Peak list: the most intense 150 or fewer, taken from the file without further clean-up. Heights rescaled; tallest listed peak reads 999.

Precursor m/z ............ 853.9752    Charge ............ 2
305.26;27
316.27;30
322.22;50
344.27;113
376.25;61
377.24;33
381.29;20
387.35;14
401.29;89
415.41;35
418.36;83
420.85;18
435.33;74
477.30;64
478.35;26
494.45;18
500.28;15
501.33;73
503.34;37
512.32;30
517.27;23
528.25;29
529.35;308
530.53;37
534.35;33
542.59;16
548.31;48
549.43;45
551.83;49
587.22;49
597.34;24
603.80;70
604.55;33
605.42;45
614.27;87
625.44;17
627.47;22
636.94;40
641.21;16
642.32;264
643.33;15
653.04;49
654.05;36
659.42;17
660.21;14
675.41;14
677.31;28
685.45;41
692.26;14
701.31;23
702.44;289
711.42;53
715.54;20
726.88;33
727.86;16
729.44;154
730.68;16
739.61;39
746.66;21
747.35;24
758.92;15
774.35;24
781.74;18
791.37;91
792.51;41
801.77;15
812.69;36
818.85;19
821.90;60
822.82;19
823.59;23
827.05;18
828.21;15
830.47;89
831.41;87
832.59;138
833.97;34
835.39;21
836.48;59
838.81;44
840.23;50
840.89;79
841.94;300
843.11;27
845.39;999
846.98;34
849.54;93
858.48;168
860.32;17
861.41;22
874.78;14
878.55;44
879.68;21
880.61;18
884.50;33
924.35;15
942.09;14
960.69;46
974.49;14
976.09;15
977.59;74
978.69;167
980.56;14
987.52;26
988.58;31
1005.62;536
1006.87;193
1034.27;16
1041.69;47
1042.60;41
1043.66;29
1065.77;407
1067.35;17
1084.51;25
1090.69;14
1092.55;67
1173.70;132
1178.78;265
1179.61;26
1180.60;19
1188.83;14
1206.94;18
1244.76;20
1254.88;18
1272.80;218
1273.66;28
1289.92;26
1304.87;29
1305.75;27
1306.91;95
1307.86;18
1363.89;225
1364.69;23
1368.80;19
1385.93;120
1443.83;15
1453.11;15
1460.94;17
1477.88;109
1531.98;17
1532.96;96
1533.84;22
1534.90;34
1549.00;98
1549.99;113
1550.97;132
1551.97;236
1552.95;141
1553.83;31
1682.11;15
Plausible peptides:
1) (tmt)-NGQLSEFPAVIFR, probability 99%
Elemental formula: C76[13C]4H124N19[15N]O21
Monoisotopic mass: 1705.9354 Da
Share of listed intensity explained: 58%
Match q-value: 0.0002
Species: Paratrimastix pyriformis
Observed mass: 1705.936 Da
Stretches of unproven order: none
Explained peaks: 305.26 y2-NH3, 316.27 a1, 322.22 y2, 344.27 b1, 401.29 b2, 418.36 y3-NH3, 435.33 y3, 501.33 a3, 512.32 b3-NH3, 529.35 b3, 530.53 b3 isotope, 534.35 y4, 605.42 y5, 614.27 a4, 642.32 b4, 643.33 b4 isotope, 685.45 y6-NH3, 702.44 y6, 711.42 b5-H2O, 729.44 b5, 830.47 a6, 832.59 y7-NH3, 845.39 precursor-H2O++, 849.54 y7, 858.48 b6, 960.69 y8-H2O, 978.69 y8, 987.52 b7-H2O, 988.58 b7-NH3, 1005.62 b7, 1065.77 y9, 1173.70 b9, 1178.78 y10, 1179.61 y10 isotope, 1272.80 b10, 1273.66 b10 isotope, 1306.91 y11, 1307.86 y11 isotope, 1363.89 y12, 1364.69 y12 isotope, 1385.93 b11, 1532.96 b12, 1533.84 b12 isotope

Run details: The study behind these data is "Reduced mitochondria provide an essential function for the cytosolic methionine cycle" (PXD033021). Sample: Paratrimastix pyriformis. Sample details: material: cells; tmt channels: differential centrifugation subcellular fractions (LOPIT). Proteolytic enzyme: trypsin. Peptides were fragmented with CID and the spectra were recorded on Orbitrap Fusion. Fragments were measured at unit resolution, so match them within 0.5 m/z.